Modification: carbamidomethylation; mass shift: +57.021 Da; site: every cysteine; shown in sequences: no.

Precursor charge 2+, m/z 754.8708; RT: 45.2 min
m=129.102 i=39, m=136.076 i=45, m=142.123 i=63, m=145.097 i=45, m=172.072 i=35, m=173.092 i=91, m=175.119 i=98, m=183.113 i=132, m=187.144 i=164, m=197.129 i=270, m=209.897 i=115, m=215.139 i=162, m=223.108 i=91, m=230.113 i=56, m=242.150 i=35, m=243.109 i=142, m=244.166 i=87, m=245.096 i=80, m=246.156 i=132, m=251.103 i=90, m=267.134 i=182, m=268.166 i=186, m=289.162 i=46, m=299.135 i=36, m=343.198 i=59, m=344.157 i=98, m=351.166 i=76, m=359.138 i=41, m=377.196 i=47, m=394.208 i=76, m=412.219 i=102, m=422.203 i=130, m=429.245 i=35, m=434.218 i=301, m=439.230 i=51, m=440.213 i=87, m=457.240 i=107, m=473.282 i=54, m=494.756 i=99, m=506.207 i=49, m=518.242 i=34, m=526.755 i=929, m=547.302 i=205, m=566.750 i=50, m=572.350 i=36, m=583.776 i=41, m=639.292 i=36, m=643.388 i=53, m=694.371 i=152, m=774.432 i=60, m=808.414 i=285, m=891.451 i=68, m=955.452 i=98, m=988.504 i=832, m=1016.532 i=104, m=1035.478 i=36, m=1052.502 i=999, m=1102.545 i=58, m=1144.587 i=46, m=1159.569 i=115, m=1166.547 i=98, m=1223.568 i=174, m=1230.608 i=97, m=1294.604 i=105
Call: LTAGNPM(ox)NFLGMAR 99%
Modifications: oxidation on M7
Calculated mass: 1507.7276 Da
Intensity explained: 80%
Backbone bonds with an ion: 12 of 13
Precursor neutral mass: 1507.727 Da
Order not fixed by the main ion series: L1-T2
Annotated peaks:
y1+: 175.119
y2+: 246.156
y3+: 377.196
y4+: 434.218
y5+: 547.302
y6+: 694.371
y7+: 808.414
y8+: 955.452
y9+: 1052.502
y9++: 526.755
y10+: 1166.547
y10++: 583.776
y11+: 1223.568
y12+: 1294.604
b2+: 215.139
b4+: 343.198
b5+: 457.240
y8-CH4SO+: 891.451
y9-CH4SO+: 988.504
y9-NH3+: 1035.478
y9-CH4SO++: 494.756
y9-NH3++: 518.242
y10-CH4SO+: 1102.545
y11-CH4SO+: 1159.569
y12-CH4SO+: 1230.608
y12-NH3++: 639.292
b2-H2O+: 197.129
b3-H2O+: 268.166
b5-H2O+: 439.230
b5-NH3+: 440.213
a2+: 187.144
a5+: 429.245
int. TA-CO: 145.097
int. GN: 172.072
int. TA: 173.092
int. TAG: 230.113
int. AGN: 243.109
int. PM(ox): 245.096
int. TAGN: 344.157
int. NPM(ox): 359.138
int. PM(ox)NF: 506.207
Probable co-eluting peptide: SYLQNQMAVALGGR/2 at m/z 754.39, with b2+ 251.103, y3+ 289.162, y5+ 473.282, y6+ 572.350, y7+ 643.388, y8+ 774.432, y10+ 1016.532, y11+ 1144.587

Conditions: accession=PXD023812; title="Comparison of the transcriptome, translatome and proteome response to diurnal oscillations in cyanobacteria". The material is from Synechocystis sp. PCC 6803 substr. GT-I. The peptides result from digestion with trypsin. Instrument and fragmentation method: Q Exactive HF, HCD.